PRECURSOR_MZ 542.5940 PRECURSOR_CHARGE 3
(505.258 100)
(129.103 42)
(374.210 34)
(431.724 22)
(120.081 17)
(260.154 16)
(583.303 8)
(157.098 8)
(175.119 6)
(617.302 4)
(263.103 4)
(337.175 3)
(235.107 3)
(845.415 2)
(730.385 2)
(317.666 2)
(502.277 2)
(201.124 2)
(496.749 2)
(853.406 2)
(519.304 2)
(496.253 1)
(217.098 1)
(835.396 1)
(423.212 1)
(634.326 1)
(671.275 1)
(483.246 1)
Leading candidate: [Carbamyl]-C[Carbamidomethyl]EKGVFDLDSTRR
Reliability: 0.99
Other possibilities: nothing close
PTMs: carbamylation on the N-terminus and carbamidomethylation on C1
Elemental formula: C66H108N22O24S
Precursor mass error: -1.6 ppm
Share of listed intensity explained: 96%
Species: Homo sapiens
Residues whose order the peaks leave open: C1-K3, G4-V5, S10-R12
Assigned peaks: [(505.258, "y(8)(2+)"), (129.103, "int. GV-28"), (374.210, "y(6)(2+)"), (431.724, "y(7)(2+)"), (120.081, "Imm-F"), (260.154, "y(4)(2+)"), (583.303, "y(10)(2+)"), (157.098, "int. GV"), (175.119, "y(1)"), (617.302, "y(5)-17"), (263.103, "int. FD"), (235.107, "int. FD-28"), (845.415, "y(7)-17"), (730.385, "y(6)-17"), (317.666, "y(5)(2+)"), (502.277, "y(4)-17"), (496.749, "y(8)-17(2+)"), (519.304, "y(4)"), (496.253, "y(8)-18(2+)"), (423.212, "y(7)-17(2+)"), (634.326, "y(5)")]

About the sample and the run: The sample under study is from Homo sapiens. Method used for fragmentation: HCD.